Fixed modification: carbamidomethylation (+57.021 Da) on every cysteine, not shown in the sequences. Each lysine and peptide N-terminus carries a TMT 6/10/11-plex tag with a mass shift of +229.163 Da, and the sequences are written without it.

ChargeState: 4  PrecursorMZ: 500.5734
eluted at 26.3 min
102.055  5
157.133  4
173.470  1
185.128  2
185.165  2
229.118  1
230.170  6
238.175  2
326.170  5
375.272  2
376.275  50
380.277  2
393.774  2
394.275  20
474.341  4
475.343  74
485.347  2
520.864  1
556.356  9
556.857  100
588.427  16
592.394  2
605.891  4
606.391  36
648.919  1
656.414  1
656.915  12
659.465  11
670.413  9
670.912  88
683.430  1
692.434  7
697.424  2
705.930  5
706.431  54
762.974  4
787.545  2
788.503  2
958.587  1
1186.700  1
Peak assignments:
mz,ion
556.857,b6 2+
670.912,b8 2+
475.343,y2
706.431,b9 2+
376.275,y1
606.391,b7 2+
394.275,b3 2+
588.427,y3
659.465,y4
230.170,cleaved tag
326.170,internal-PLD
102.055,imm(E)
157.133,internal-AI-CO
762.974,b10 2+
238.175,y2 2+
788.503,y5
185.128,internal-AI
697.424,b9-H2O 2+
787.545,b3
683.430,internal-KPLD
229.118,internal-LD
ID: SIKPLDVEAIVK (confident, 99%)
Formula: C84[13C]12H166N17[15N]3O24 | Intensity explained: 88% | Bond coverage: 7 of 11 | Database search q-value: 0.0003 | Protein's organism: Chaetomium thermophilum | Order not shown by the fragments: S1-K3, P4-D6

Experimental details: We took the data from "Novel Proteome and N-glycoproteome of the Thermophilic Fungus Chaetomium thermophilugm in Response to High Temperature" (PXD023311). Species: Thermochaetoides thermophila. The digest was prepared with trypsin. Instrument and fragmentation method: Q Exactive Plus, HCD.